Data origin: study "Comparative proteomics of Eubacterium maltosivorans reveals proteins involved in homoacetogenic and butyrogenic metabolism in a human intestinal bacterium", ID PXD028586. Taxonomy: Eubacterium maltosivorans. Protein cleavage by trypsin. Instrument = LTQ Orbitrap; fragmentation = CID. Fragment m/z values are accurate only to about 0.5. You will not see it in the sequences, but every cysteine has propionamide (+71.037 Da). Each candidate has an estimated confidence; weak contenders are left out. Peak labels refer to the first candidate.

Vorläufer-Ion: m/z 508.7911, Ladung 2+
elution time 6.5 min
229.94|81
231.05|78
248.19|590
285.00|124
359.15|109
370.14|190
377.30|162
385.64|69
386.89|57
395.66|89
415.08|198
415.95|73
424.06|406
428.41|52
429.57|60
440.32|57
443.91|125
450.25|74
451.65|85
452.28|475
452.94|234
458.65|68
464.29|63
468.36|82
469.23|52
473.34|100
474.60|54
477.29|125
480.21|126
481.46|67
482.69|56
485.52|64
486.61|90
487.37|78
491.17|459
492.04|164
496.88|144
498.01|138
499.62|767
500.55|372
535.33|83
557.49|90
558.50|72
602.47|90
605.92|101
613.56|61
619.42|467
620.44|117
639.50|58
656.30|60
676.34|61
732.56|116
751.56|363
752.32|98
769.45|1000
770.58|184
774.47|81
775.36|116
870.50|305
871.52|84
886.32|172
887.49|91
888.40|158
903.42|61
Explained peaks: b_7 769.45, parent-18^2 499.62, y_2 248.19, y_8^2 452.28, y_5 619.42, y_7^2 424.06, b_8 870.50, b_7 iso1 770.58, y_3 377.30, y_5 iso1 620.44, y_6 732.56, b_8 iso1 871.52, y_8 903.42
Rank 1: LGNINKETK
Posterior probability: 98%
Formula: C43H77N13O15 | Calculated mass: 1015.5662 Da